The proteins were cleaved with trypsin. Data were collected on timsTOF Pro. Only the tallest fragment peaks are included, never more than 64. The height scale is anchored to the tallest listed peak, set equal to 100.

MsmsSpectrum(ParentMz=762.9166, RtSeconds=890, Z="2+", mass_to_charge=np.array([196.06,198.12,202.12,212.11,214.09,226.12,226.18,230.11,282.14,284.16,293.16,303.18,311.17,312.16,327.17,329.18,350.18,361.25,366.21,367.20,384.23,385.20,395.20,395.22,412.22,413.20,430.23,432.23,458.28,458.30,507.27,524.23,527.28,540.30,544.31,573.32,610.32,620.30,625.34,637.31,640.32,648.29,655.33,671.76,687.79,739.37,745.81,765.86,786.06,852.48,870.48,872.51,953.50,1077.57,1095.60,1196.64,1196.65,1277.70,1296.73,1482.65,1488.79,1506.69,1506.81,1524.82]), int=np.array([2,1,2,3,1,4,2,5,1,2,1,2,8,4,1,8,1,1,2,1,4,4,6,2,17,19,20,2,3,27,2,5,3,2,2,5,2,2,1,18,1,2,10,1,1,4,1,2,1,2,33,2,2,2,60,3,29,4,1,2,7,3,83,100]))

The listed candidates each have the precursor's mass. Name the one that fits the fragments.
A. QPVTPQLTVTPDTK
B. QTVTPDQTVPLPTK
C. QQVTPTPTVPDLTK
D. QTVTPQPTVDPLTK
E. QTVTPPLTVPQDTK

D, namely QTVTPQPTVDPLTK. Compare the matched b and y ions: 1 for A, 7 for B, 4 for C, 11 for D and 6 for E.

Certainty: very strong, 99%
Labelled peaks: 1524.82 is precursor, 1095.60 is y10, 870.48 is y8, 1196.65 is y11, 458.30 is y4, 430.23 is b4, 413.20 is b4-17, 412.22 is b4-18, 655.33 is b6, 329.18 is b3, 311.17 is b3-18, 573.32 is y5, 230.11 is b2, 312.16 is b3-17, 1277.70 is y12-18, 212.11 is b2-18, 527.28 is b5, 852.48 is y8-18, 202.12 is a2, 361.25 is y3